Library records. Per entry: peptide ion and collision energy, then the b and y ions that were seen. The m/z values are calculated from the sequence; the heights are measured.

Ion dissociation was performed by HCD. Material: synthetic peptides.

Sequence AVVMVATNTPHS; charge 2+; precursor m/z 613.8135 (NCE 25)
(106.05, 4) y1 / (171.11, 40) b2 / (243.11, 7) y2 / (270.18, 59) b3 / (340.16, 29) y3 / (401.22, 49) b4 / (413.71, 4) y8^2 / (441.21, 14) y4 /
(479.23, 8) y9^2 / (500.29, 23) b5 / (528.76, 12) y10^2 / (555.25, 15) y5 / (561.29, 10) b11^2 / (571.33, 10) b6 / (578.29, 2) y11^2 / (656.30, 39) y6 /
(672.37, 3) b7 / (727.34, 100) y7 / (826.41, 76) y8 / (887.47, 4) b9 / (957.45, 62) y9 / (1056.51, 24) y10

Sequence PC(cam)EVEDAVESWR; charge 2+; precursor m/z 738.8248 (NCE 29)
(175.12, 5) y1 / (258.09, 67) b2 / (387.13, 48) b3 / (448.23, 17) y3 / (486.20, 24) b4 / (577.27, 24) y4 / (615.24, 7) b5 / (676.34, 18) y5 /
(690.30, 18) y11^2 / (747.38, 34) y6 / (862.41, 46) y7 / (991.45, 87) y8 / (1090.52, 70) y9 / (1219.56, 100) y10 / (1379.59, 41) y11

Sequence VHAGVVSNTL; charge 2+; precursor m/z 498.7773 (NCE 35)
(132.10, 25) y1 / (233.15, 33) y2 / (237.13, 71) b2 / (282.17, 2) b6^2 / (308.17, 30) b3 / (325.68, 2) b7^2 / (347.19, 2) y3 / (365.19, 37) b4 /
(433.23, 3) b9^2 / (464.26, 100) b5 / (533.29, 7) y5 / (563.33, 59) b6 / (632.36, 27) y6 / (650.36, 16) b7 / (764.40, 25) b8 / (865.45, 6) b9

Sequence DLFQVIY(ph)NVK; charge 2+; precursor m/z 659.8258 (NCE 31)
(147.11, 8) y1 / (229.12, 46) b2 / (246.18, 3) y2 / (358.67, 8) y5^2 / (360.22, 9) y3 / (376.19, 17) b3 / (472.24, 2) y7^2 / (504.25, 11) b4 /
(545.77, 6) y8^2 / (603.25, 35) y4 / (716.34, 77) y5 / (815.41, 100) y6 / (943.46, 12) y7 / (1090.53, 21) y8

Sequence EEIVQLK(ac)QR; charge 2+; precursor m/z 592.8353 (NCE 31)
(175.12, 8) y1 / (259.09, 55) b2 / (303.18, 13) y2 / (357.72, 4) y5^2 / (372.18, 21) b3 / (407.25, 5) y6^2 / (471.24, 3) b4 / (473.28, 35) y3 /
(586.37, 53) y4 / (599.30, 1) b5 / (714.43, 100) y5 / (813.49, 74) y6 / (926.58, 27) y7

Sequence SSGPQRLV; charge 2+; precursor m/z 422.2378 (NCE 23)
(118.09, 7) y1 / (175.07, 26) b2 / (231.17, 4) y2 / (232.09, 2) b3 / (306.70, 53) y5^2 / (307.16, 4) b6^2 / (335.21, 100) y6^2 / (363.70, 9) b7^2 /
(378.72, 24) y7^2 / (387.27, 13) y3 / (457.20, 2) b5 / (515.33, 13) y4 / (612.38, 33) y5 / (613.31, 5) b6 / (669.40, 78) y6 / (726.39, 7) b7 /
(756.44, 4) y7

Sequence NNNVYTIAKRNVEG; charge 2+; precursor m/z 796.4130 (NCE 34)
(229.09, 87) b2 / (343.14, 65) b3 / (442.20, 25) b4 / (494.28, 4) y9^2 / (574.29, 15) y5 / (575.81, 6) y10^2 / (625.35, 4) y11^2 / (682.37, 6) y12^2 /
(702.39, 11) y6 / (739.39, 4) y13^2 / (773.43, 45) y7 / (886.51, 22) y8 / (987.56, 55) y9 / (1150.62, 100) y10 / (1249.69, 23) y11 / (1363.73, 10) y12

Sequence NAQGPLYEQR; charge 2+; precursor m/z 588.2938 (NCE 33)
(175.12, 9) y1 / (186.09, 16) b2 / (303.18, 15) y2 / (314.15, 18) b3 / (371.17, 4) b4 / (403.21, 10) y6^2 / (431.72, 2) y7^2 / (432.22, 18) y3 /
(595.28, 26) y4 / (708.37, 7) y5 / (805.42, 48) y6 / (862.44, 100) y7 / (990.50, 22) y8

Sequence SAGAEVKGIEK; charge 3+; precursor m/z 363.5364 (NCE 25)
(147.11, 9) y1 / (159.08, 19) b2 / (216.10, 2) b3 / (276.16, 3) y2 / (337.22, 5) y6^2 / (401.74, 5) y7^2 / (437.26, 10) y8^2 / (446.26, 12) y4 /
(465.77, 100) y9^2 / (501.28, 29) y10^2 / (574.36, 11) y5 / (673.42, 12) y6 / (802.47, 8) y7

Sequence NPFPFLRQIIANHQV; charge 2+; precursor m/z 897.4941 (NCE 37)
(212.10, 37) b2 / (246.14, 20) y2 / (359.17, 69) b3 / (383.20, 44) y3 / (557.31, 13) b9^2 / (669.89, 11) y11^2 / (718.41, 10) y12^2 / (774.93, 20) b13^2 /
(1000.54, 20) b8 / (1113.62, 16) b9 / (1191.70, 14) y10 / (1226.70, 25) b10 / (1297.74, 32) b11 / (1411.78, 100) b12 / (1435.82, 73) y12